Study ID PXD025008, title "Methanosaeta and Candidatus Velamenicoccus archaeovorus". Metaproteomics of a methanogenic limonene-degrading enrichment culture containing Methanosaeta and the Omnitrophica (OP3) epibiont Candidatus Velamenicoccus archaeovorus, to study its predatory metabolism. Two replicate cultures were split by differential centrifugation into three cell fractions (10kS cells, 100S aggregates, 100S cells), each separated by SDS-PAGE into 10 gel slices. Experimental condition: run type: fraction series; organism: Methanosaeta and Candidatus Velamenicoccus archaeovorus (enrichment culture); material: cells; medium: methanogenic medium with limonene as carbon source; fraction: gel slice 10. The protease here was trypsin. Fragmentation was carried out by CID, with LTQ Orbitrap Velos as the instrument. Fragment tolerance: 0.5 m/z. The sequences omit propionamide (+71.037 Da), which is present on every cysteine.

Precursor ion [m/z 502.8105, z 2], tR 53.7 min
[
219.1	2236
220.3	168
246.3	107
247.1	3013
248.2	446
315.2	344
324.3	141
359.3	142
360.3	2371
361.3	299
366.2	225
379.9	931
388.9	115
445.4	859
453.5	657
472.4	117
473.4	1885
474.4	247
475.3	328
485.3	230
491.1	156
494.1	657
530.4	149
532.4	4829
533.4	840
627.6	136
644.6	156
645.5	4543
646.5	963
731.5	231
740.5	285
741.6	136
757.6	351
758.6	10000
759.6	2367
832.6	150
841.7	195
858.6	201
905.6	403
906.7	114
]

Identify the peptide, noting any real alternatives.
VFLIGNLTK
Match confidence: 0.99
Other candidates: n/a

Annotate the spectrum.
758.6  y7
532.4  y5
645.5  y6
247.1  b2
360.3  b3
759.6  y7 M+1
219.1  a2
473.4  b4
646.5  y6 M+1
379.9  y7++
445.4  a4
533.4  y5 M+1
453.5  y8++
494.1  prec-H2O++
905.6  y8
757.6  b7
475.3  y4
361.3  y3
474.4  b4 M+1
858.6  b8
530.4  b5
906.7  y8 M+1

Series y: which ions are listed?
y3, y4, y5, y6, y7 and y8.

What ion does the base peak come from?
At m/z 758.6: y7, corresponding to the last 7 residues (LIGNLTK), charge 1+.

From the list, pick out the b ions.
b2, b3, b4, b5, b7 and b8.

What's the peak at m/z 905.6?
mz=905.6; ion=y8; description=the last 8 residues (FLIGNLTK), charge 1+